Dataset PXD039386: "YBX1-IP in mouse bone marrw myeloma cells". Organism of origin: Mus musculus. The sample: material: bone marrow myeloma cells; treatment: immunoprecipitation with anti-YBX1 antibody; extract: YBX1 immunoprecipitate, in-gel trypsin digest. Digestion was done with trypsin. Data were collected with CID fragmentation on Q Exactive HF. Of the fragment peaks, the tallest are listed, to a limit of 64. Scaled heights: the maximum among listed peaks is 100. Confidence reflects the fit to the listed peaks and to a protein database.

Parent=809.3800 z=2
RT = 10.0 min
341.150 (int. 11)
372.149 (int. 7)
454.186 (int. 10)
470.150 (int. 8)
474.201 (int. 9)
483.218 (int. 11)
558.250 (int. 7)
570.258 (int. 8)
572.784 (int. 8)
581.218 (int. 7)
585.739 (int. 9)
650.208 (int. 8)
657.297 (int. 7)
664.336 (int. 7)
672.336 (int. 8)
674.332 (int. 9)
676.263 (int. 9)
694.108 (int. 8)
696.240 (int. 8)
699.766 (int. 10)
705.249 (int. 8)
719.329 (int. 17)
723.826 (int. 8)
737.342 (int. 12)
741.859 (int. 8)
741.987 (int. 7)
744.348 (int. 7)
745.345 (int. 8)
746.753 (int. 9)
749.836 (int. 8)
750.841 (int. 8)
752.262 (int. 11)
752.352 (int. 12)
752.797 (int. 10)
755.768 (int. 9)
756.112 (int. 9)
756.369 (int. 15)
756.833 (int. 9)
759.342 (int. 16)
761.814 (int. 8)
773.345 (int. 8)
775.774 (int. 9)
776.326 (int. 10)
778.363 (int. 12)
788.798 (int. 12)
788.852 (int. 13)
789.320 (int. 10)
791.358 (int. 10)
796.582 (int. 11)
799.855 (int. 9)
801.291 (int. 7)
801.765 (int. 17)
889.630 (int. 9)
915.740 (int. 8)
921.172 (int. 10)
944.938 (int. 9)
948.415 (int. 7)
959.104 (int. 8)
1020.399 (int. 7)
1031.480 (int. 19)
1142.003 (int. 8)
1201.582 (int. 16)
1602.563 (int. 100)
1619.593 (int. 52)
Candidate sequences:
1) [+57.0215]-SQGSGLSSGGAGEGQGPK (confidence 0.35)
2) anything else (confidence 0.65)
Observed mass: 1616.745 Da
Marked peaks:
- 672.336: y7
- 1031.480: y12
- 572.784: y13 2+
- 1201.582: y14
- 737.342: y17 2+
- 474.201: b5
- 570.258: b6-NH3